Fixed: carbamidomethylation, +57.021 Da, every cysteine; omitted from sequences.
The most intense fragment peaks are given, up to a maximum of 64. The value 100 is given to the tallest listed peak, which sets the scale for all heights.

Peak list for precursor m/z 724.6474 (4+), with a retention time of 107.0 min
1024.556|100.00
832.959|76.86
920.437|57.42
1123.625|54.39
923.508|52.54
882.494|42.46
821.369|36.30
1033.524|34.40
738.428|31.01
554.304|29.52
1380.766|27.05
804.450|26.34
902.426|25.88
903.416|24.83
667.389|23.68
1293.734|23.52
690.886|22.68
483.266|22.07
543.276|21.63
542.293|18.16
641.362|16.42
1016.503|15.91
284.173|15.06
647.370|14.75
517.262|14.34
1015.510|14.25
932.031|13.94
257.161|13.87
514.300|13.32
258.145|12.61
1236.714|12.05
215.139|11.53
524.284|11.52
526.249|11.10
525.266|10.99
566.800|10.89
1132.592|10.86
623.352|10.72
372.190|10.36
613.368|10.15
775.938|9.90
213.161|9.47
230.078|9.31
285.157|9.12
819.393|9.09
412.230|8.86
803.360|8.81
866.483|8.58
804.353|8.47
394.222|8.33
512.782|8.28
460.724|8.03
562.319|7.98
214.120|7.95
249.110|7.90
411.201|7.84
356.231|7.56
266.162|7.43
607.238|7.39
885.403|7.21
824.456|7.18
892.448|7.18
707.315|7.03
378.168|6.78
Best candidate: TLDNVYDVIVVGGGLSGLVTGQALAAQHK
Probability: 99%
Also possible: -
Mods: none | Calculated mass: 2894.5502 Da | Matched intensity: 83% | Cleavages seen: 22 of 28 | Organism: Chlamydomonas reinhardtii | Precursor neutral mass: 2894.560 Da
Peak assignments: 213.161 = internal VI, 214.120 = internal NV, 215.139 = b(2), 230.078 = internal DN, 258.145 = internal GLS, 266.162 = y(2)-H2O, 284.173 = y(2), 285.157 = internal GGGL, 378.168 = internal VYD, 394.222 = y(3)-H2O, 412.230 = y(3), 483.266 = y(4), 512.782 = y(10)++, 525.266 = b(5)-H2O, 526.249 = b(5)-NH3, 543.276 = b(5), 554.304 = y(5), 562.319 = y(11)++, 647.370 = y(13)++, 667.389 = y(6), 690.886 = y(14)++, 738.428 = y(7), 775.938 = y(16)++, 803.360 = b(7)-H2O, 804.450 = y(17)++, 821.369 = b(7), 832.959 = y(18)++, 866.483 = y(8), 882.494 = y(19)++, 892.448 = a(8), 902.426 = b(8)-H2O, 903.416 = b(8)-NH3, 920.437 = b(8), 923.508 = y(9), 932.031 = y(20)++, 1015.510 = b(9)-H2O, 1016.503 = b(9)-NH3, 1024.556 = y(10), 1033.524 = b(9), 1123.625 = y(11), 1132.592 = b(10), 1236.714 = y(12), 1293.734 = y(13), 1380.766 = y(14)

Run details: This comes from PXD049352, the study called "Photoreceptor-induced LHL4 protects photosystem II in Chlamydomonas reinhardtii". The sample was sourced from Chlamydomonas reinhardtii. Enzyme used for proteolysis: trypsin. The measurements were made on Orbitrap Exploris 480.